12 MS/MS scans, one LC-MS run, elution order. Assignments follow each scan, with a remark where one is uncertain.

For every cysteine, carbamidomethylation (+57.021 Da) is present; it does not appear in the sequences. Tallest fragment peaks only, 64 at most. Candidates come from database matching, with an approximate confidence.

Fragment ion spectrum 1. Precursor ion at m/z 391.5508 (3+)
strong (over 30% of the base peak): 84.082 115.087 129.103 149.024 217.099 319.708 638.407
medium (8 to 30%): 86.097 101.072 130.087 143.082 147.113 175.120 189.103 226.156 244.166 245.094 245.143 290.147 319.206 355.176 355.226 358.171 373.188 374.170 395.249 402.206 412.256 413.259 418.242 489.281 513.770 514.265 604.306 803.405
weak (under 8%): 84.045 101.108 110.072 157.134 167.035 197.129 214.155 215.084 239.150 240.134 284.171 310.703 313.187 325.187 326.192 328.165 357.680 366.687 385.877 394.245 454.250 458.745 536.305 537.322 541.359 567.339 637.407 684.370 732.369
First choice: KQLAQDAKDR
Certainty: 0.99
Modified residues: none
Ions assigned: 84.05 = imm. Q-NH3, 84.08 = imm. K-NH3, 86.10 = imm. L/I, 101.07 = imm. Q, 101.11 = a1+, 175.12 = y1+, 239.15 = b2-H2O+, 240.13 = b2-NH3+, 245.14 = y4++, 290.15 = y2+, 313.19 = internal-QLA, 357.68 = y6-H2O++, 358.17 = y6-NH3++, 366.69 = y6++, 385.88 = prec-NH3+++, 402.21 = y7++, 418.24 = y3+, 458.75 = y8++, 489.28 = y4+, 513.77 = y9-H2O++, 514.27 = y9-NH3++, 604.31 = y5+, 684.37 = b6+, 732.37 = y6+, 803.41 = y7+

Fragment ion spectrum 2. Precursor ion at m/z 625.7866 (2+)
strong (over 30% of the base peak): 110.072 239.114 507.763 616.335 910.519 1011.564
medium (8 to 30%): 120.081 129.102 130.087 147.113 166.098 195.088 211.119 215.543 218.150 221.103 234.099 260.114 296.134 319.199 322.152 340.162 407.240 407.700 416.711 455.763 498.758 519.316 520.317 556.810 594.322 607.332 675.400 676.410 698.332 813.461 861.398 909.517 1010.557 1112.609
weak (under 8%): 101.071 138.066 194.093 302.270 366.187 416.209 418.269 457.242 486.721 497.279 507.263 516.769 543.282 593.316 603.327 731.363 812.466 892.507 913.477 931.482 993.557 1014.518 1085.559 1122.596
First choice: FNQYGGSANHR
Certainty: 0.60
Ions assigned: 101.07 = imm. Q, 110.07 = imm. H, 120.08 = imm. F, 486.72 = y9-NH3++, 698.33 = y7+, 861.40 = y8+
Probable second peptide in the scan: HTTPHGVTVTAK (2+, m/z 624.84): 147.11 = y1+, 218.15 = y2+, 239.11 = b2+, 319.20 = y3+, 340.16 = b3+, 418.27 = y4+, 519.32 = y5+, 675.40 = y7+, 812.47 = y8+, 909.52 = y9+, 1010.56 = y10+

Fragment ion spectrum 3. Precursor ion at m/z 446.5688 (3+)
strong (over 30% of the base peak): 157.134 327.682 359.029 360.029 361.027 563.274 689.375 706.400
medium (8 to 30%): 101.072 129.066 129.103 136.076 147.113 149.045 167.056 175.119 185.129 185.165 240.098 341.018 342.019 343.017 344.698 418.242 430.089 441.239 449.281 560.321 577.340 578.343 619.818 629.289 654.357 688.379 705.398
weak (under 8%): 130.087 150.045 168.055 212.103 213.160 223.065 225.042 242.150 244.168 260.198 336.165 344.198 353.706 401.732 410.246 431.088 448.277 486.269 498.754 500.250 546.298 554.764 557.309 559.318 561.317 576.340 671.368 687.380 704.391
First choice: VIEDARDNLHR
Certainty: 0.90
Modified residues: none
Ions assigned: 175.12 = y1+, 185.17 = a2+, 213.16 = b2+, 441.24 = y7++, 498.75 = y8++, 554.76 = y9-NH3++, 563.27 = y9++, 619.82 = y10++

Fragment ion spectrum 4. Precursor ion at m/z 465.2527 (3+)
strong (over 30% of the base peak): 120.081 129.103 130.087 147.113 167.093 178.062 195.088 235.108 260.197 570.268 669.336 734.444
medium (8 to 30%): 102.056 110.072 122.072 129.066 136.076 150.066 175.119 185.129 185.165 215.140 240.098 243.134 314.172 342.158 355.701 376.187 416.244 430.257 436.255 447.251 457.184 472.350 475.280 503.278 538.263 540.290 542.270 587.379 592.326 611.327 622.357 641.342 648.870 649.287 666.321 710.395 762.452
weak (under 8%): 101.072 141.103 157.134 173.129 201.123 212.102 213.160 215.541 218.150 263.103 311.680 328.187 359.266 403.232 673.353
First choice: EQLEALVAHANAK
Certainty: 0.99
Modified residues: none
Ions assigned: 101.07 = imm. Q, 102.06 = a1+, 110.07 = imm. H, 129.10 = y1-H2O+, 130.09 = y1-NH3+, 147.11 = y1+, 201.12 = y2-NH3+, 218.15 = y2+, 240.10 = b2-H2O+, 355.70 = y7++, 403.23 = y4+, 503.28 = y10-H2O++, 540.29 = y5+, 611.33 = y6+, 710.40 = y7+

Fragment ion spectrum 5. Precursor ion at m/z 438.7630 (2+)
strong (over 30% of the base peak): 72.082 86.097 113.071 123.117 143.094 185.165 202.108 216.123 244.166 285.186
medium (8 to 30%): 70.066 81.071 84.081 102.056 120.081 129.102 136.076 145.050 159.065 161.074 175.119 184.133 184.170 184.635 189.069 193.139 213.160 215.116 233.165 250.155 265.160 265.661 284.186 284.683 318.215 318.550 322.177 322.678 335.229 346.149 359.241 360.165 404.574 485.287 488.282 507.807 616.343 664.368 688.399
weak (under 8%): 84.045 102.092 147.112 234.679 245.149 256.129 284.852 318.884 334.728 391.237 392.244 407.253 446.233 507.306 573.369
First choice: VLSSVFPK
Certainty: 0.95
Modified residues: none
Ions assigned: 70.07 = imm. P, 72.08 = imm. V, 84.08 = imm. K-NH3, 86.10 = imm. L/I, 120.08 = imm. F, 129.10 = y1-H2O+, 147.11 = y1+, 185.17 = a2+, 213.16 = b2+, 244.17 = y2+, 391.24 = y3+, 664.37 = y6+

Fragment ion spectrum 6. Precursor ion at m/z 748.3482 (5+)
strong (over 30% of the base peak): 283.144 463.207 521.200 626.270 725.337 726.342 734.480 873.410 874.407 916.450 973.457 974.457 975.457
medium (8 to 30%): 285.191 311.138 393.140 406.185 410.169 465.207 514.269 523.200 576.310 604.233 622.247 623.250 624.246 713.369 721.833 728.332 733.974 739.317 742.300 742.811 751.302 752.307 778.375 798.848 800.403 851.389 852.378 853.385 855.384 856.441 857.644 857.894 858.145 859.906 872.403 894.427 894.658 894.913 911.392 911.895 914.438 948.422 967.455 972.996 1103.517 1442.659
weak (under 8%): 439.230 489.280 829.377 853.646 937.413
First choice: YFNDADLHETADYTHIIYIGNEDLNSHSAATAR
Certainty: 0.90
Modified residues: none
Ions assigned: 283.14 = a2+, 311.14 = b2+, 489.28 = y5+, 514.27 = y10++, 576.31 = y6+, 713.37 = y7+, 721.83 = y14++, 728.33 = b18+++, 778.38 = y15++, 800.40 = y8+, 851.39 = y16-NH3++, 859.91 = y16++, 914.44 = y9+, 916.45 = y17++, 973.00 = y18++, 1442.66 = y14+

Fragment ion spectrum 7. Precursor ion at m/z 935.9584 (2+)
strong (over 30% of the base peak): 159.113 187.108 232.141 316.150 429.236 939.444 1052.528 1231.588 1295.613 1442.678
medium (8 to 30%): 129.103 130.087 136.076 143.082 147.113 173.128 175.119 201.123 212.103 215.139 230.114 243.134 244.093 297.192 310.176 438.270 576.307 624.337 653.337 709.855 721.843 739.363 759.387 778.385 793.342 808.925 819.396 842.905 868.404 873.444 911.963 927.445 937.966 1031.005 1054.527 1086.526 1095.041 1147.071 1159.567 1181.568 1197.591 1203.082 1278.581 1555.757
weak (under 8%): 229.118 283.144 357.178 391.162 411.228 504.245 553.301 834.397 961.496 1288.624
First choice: SVELFNELAEDADKYK
Certainty: 0.99
Modified residues: none
Ions assigned: 129.10 = y1-H2O+, 130.09 = y1-NH3+, 136.08 = imm. Y, 147.11 = y1+, 159.11 = a2+, 187.11 = b2+, 201.12 = internal-VE-CO, 215.14 = internal-EL-CO, 229.12 = internal-VE, 243.13 = internal-EL, 244.09 = internal-NE, 310.18 = y2+, 316.15 = b3+, 357.18 = internal-NEL, 391.16 = internal-FNE, 411.23 = b4-H2O+, 429.24 = b4+, 438.27 = y3+, 504.25 = internal-ELFN, 553.30 = y4+, 576.31 = b5+, 624.34 = y5+, 721.84 = y12++, 739.36 = y6+, 778.39 = y13++, 819.40 = b7+, 834.40 = y14-NH3++, 842.91 = y14++, 868.40 = y7+, 927.45 = prec-NH3++, 939.44 = y8+, 1052.53 = y9+, 1181.57 = y10+, 1278.58 = y11-NH3+, 1295.61 = y11+, 1442.68 = y12+, 1555.76 = y13+

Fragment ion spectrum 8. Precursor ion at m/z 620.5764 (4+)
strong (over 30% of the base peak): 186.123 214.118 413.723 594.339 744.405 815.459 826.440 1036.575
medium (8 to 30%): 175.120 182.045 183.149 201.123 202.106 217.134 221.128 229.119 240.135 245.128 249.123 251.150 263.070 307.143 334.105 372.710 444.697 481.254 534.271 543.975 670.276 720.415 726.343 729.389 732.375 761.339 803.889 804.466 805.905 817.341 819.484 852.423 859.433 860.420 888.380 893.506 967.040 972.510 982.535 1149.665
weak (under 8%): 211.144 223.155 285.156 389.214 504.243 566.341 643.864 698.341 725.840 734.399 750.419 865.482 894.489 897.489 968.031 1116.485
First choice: NVADM[Oxidation]FGVPFVHLPIPPKDQGGK
Certainty: 0.99
Modified residues: oxidation on M5
Ions assigned: 183.15 = internal-LP-CO, 186.12 = a2+, 211.14 = internal-LP, 214.12 = b2+, 217.13 = internal-PF-CO, 223.16 = internal-HL-CO, 245.13 = internal-PF, 251.15 = internal-HL, 263.07 = internal-DM[Oxidation], 285.16 = b3+, 334.11 = internal-ADM[Oxidation], 389.21 = y4+, 413.72 = y8++, 481.25 = internal-PFVH, 504.24 = y5+, 543.98 = y15+++, 594.34 = internal-PFVHL, 643.86 = y12++, 729.39 = y7+, 732.38 = y20+++, 815.46 = y15++, 826.44 = y8+, 893.51 = y17++, 967.04 = y18++, 1036.58 = y10+, 1149.67 = y11+
Probable second peptide in the scan: DREPGDFALDPLNLCK (3+, m/z 620.64): 307.14 = y2+, 534.27 = y4+, 670.28 = b6+, 744.41 = y6+, 817.34 = b7+, 859.43 = y7+, 888.38 = b8+

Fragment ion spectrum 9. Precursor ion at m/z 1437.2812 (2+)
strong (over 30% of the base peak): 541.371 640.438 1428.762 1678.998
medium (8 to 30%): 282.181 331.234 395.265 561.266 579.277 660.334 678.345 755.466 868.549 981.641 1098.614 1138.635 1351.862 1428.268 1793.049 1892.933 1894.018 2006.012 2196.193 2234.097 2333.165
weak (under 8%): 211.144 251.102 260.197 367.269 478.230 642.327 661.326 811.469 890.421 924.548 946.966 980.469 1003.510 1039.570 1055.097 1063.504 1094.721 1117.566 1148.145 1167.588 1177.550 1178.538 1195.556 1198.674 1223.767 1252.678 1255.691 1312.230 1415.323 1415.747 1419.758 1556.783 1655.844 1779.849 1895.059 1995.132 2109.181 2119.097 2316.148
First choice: SYLNTVSNTTNPTEKEIIIDVPLALK
Certainty: 0.99
Modified residues: none
Ions assigned: 211.14 = internal-PL, 251.10 = b2+, 260.20 = y2+, 282.18 = internal-PLA, 331.23 = y3+, 395.27 = internal-PLAL, 478.23 = b4+, 541.37 = y5+, 561.27 = b5-H2O+, 579.28 = b5+, 640.44 = y6+, 660.33 = b6-H2O+, 661.33 = b6-NH3+, 678.35 = b6+, 755.47 = y7+, 868.55 = y8+, 890.42 = b16++, 946.97 = b17++, 980.47 = b9+, 981.64 = y9+, 1003.51 = b18++, 1055.10 = y19++, 1063.50 = b10-H2O+, 1094.72 = y10+, 1098.61 = y20++, 1117.57 = b20++, 1148.15 = y21++, 1177.55 = b11-H2O+, 1178.54 = b11-NH3+, 1195.56 = b11+, 1198.67 = y22++, 1223.77 = y11+, 1255.69 = y23++, 1312.23 = y24++, 1351.86 = y12+, 1428.27 = prec-H2O++, 1428.76 = prec-NH3++, 1679.00 = y15+, 1779.85 = b16+, 1793.05 = y16+, 1892.93 = b17+, 1995.13 = y18+, 2006.01 = b18+, 2109.18 = y19+, 2119.10 = b19+, 2196.19 = y20+, 2234.10 = b20+, 2316.15 = b21-NH3+, 2333.17 = b21+

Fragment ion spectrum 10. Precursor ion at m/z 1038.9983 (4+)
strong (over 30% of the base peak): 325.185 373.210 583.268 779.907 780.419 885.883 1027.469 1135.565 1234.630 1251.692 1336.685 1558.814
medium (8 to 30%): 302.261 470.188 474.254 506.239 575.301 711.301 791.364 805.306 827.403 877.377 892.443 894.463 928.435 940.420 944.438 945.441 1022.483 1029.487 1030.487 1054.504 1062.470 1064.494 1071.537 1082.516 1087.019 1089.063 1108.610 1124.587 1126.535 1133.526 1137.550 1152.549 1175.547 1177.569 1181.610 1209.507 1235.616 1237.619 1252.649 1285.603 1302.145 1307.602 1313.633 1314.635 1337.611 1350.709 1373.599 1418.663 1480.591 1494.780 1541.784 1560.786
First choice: WGASLTCTNAM[Oxidation]QTFNASGYYILQPNLVGSVM[Oxidation]AVTTPEK
Certainty: 0.90
Modified residues: oxidation on M11 and oxidation on M31
Ions assigned: 325.19 = internal-PNL, 373.21 = y3+, 474.25 = y4+, 575.30 = y5+, 779.91 = y15++, 877.38 = b8+, 892.44 = y8+, 1062.47 = b10+, 1135.57 = y11+, 1209.51 = b11+, 1234.63 = y12+, 1541.78 = y15-NH3+, 1558.81 = y15+

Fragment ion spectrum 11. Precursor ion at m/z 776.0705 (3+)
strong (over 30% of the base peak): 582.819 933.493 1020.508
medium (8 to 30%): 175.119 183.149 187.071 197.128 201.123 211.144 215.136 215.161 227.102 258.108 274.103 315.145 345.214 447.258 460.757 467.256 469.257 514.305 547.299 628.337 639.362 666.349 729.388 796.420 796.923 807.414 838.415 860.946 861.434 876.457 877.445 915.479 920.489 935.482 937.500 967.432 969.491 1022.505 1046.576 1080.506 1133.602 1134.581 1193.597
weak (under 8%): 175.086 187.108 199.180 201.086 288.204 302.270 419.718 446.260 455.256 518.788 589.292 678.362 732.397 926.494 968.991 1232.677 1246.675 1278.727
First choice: DASPEPSSPVILISGFTNPELR
Certainty: 0.99
Modified residues: none
Ions assigned: 175.12 = y1+, 187.07 = b2+, 274.10 = b3+, 288.20 = y2+, 514.31 = y4+, 628.34 = y5+, 729.39 = y6+, 876.46 = y7+, 915.48 = y8-H2O+, 933.49 = y8+, 967.43 = b10+, 1020.51 = y9+, 1080.51 = b11+, 1133.60 = y10+, 1193.60 = b12+, 1246.68 = y11+

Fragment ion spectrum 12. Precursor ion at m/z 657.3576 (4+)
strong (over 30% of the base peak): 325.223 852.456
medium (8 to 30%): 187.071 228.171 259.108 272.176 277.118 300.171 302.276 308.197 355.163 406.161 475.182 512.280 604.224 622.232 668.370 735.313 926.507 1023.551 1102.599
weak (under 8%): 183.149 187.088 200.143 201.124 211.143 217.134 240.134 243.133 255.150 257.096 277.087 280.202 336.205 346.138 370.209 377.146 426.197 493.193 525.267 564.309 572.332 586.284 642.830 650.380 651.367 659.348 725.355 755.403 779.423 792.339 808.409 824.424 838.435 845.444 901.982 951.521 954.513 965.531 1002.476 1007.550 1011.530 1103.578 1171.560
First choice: WLPAADAVLEM[Oxidation]IVVHLPSPPQAQK
Certainty: 0.90
Modified residues: oxidation on M11
Ions assigned: 272.18 = a2+, 300.17 = b2+, 668.37 = y6+, 725.36 = b7+, 755.40 = y7+, 824.42 = b8+, 845.44 = y15++, 852.46 = y8+, 901.98 = y16++, 951.52 = y17++, 965.53 = y9+, 1102.60 = y10+

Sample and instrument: The sample originates from Ectocarpus siliculosus. Sample details: strain: Ec32; material: histones from isolated nuclei; extract: acid-extracted histones, SDS-PAGE gel band, protease digest. The protease here was trypsin. Fragmentation by HCD; spectra measured on Q Exactive HF-X.